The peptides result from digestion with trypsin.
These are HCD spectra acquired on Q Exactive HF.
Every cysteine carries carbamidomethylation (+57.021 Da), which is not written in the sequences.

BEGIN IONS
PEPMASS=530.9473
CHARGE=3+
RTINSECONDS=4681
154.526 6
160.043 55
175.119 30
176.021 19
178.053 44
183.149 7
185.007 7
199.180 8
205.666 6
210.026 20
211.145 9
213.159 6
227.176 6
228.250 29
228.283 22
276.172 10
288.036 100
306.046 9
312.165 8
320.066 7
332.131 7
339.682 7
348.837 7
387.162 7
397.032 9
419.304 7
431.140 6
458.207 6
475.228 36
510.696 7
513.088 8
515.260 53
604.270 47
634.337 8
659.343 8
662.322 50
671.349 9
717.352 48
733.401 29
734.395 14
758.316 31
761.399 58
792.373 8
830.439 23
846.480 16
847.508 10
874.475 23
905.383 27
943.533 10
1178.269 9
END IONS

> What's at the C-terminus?
R, that is, arginine.

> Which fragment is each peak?
175.119: y1
475.228: y4
604.270: y5
717.352: y6
830.439: y7
515.260: b5
662.322: b6
761.399: b7
874.475: b8
387.162: y3-NH3
458.207: y4-NH3
634.337: a6
733.401: a7
846.480: a8

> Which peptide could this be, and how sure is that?
- RGVSDFVILEANDR, high, 99%

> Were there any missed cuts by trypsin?
The chain stayed uncut after R1, which makes 1.